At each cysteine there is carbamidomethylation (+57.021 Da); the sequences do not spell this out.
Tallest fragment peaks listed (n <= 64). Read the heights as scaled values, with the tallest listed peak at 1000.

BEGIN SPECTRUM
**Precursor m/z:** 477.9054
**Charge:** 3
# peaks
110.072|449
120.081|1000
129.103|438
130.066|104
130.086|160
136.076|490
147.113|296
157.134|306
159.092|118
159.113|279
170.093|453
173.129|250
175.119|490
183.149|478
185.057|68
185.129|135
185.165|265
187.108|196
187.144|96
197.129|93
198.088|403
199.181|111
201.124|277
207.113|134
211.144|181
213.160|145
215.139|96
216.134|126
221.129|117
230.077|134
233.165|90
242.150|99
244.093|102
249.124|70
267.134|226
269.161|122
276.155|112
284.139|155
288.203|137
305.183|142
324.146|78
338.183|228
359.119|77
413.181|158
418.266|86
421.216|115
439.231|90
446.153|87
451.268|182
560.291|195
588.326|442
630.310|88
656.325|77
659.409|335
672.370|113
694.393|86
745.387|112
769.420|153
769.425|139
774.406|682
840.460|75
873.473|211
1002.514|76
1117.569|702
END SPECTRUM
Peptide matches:
1. LSDNEVWHIYR | 0.99
Elemental formula: C65H94N18O19
Calculated mass: 1430.6943 Da
Intensity explained: 30%
Stretches of unproven order: L1-S2, D3-N4
Assigned peaks:
774.406 y5
136.076 immonium Y
175.119 y1
110.072 immonium H
588.326 y4
201.124 b2
173.129 a2
338.183 y2
873.473 y6
451.268 y3
159.092 immonium W
446.153 int SDNE
359.119 int DNE
1002.514 y7

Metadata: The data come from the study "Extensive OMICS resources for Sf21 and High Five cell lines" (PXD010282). Species listed for the study: Spodoptera frugiperda and Trichoplusia ni. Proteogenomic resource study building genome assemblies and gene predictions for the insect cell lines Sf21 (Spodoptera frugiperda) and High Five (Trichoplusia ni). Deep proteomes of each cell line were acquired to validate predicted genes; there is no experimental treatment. The sample: strain: Sf21; material: cells; extract: tryptic peptides, high pH reversed-phase prefractionated; method: MaxQuant Andromeda peak list, HCD FTMS. Proteolytic enzyme: trypsin. These are deconvoluted peaks, so an ion of higher charge, the precursor included, can appear at its 1+ m/z.